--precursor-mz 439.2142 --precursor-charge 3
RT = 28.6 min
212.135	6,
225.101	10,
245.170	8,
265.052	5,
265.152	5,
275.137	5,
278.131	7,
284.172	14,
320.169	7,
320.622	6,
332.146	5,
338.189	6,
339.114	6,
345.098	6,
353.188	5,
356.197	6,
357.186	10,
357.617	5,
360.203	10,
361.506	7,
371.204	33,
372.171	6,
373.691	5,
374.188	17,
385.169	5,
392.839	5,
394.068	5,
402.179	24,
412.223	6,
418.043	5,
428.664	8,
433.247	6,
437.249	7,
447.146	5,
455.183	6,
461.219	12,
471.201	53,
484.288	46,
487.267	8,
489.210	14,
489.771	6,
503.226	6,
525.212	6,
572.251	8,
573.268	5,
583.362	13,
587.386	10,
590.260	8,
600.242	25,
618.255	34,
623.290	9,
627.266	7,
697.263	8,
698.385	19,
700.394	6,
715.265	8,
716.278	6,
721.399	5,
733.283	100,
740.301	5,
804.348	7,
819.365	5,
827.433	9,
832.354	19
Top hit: QGSFS[Dehydrated]EDVISHK
Confidence: 0.60
Next best: QGS[Dehydrated]FSEDVISHK, 0.20; QGSFSE[Dehydrated]DVISHK, 0.10
The peaks do not settle the modification site.
Protein: Microtubule-actin cross-linking factor 1, isoforms 1/2/3/4/5 (MACF1, Q9UPN3); Species: Homo sapiens
Interpreted peaks for the leading candidate: 733.283 b(7)+; 471.201 b(5)-H2O+; 484.288 y(4)+; 618.255 b(6)+; 371.204 y(3)+; 600.242 b(6)-H2O+; 402.179 b(4)-H2O+; 698.385 y(6)+; 832.354 b(8)+; 284.172 y(2)+; 489.210 b(5)+; 583.362 y(5)+; 461.219 a(5)+; 225.101 internal-SH; 827.433 y(7)+; 715.265 b(7)-H2O+; 590.260 a(6)+; 437.249 internal-VISH; 353.188 y(3)-H2O+

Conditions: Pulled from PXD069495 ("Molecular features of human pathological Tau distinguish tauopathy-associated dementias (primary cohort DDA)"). Biological source: Homo sapiens. Sample conditions: material: cerebral cortex; clinical group: chronic traumatic encephalopathy; extract: sarkosyl-insoluble fraction. Proteins were subjected to digestion with trypsin. Tandem mass spectra were obtained on timsTOF Pro.